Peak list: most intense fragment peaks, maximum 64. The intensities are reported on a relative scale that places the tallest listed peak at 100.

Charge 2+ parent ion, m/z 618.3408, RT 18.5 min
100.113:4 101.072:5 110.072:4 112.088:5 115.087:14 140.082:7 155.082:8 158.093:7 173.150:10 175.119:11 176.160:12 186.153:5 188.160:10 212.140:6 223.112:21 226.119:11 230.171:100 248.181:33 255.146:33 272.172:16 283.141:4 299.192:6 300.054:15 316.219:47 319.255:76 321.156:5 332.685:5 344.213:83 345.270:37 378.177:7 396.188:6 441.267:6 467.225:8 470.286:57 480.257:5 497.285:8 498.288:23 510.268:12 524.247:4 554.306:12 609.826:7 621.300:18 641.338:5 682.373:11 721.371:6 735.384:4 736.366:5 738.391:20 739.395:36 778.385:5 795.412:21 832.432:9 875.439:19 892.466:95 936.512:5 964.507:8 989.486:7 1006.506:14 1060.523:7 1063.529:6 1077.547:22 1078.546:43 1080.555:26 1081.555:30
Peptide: [TMT6plex]-NPGPSGPQPR (99%)
Modified residues: a TMT 6/10/11-plex tag on the N-terminus | Elemental formula: C50[13C]4H87N16[15N]O16 | Theoretical neutral mass: 1234.6621 Da | Mass error: +4.0 ppm | Intensity explained: 53% | Cleavages seen: 8 of 9 | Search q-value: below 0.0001 | From protein: Syntaxin-12 (Stx12, Q9ER00) | Position in protein: 11-20 | Taxon: Mus musculus | Neutral mass: 1234.667 Da | Order not shown by the fragments: P7-Q8
Fragment matches: 101.072: imm. Q | 112.088: imm. R-NH3 | 155.082: internal PG | 158.093: y1-NH3 | 175.119: y1 | 226.119: internal PQ | 230.171: intact tag | 255.146: y2-NH3 | 272.172: y2 | 283.141: internal GPQ | 316.219: a1 | 344.213: b1 | 396.188: internal PGPSG | 441.267: b2 | 467.225: internal PSGPQ | 480.257: y4-NH3 | 497.285: y4 | 498.288: b3 | 554.306: y5 | 609.826: p-NH3 2+ | 641.338: y6 | 682.373: b5 | 738.391: y7 | 739.395: b6 | 778.385: y8-NH3 | 795.412: y8 | 875.439: y9-NH3 | 892.466: y9 | 936.512: a8 | 964.507: b8

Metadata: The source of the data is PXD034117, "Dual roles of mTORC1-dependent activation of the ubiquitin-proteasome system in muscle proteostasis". The sample derives from Mus musculus. Sample conditions: material: skeletal muscle. Digestion: trypsin. Acquisition instrument: Q Exactive HF.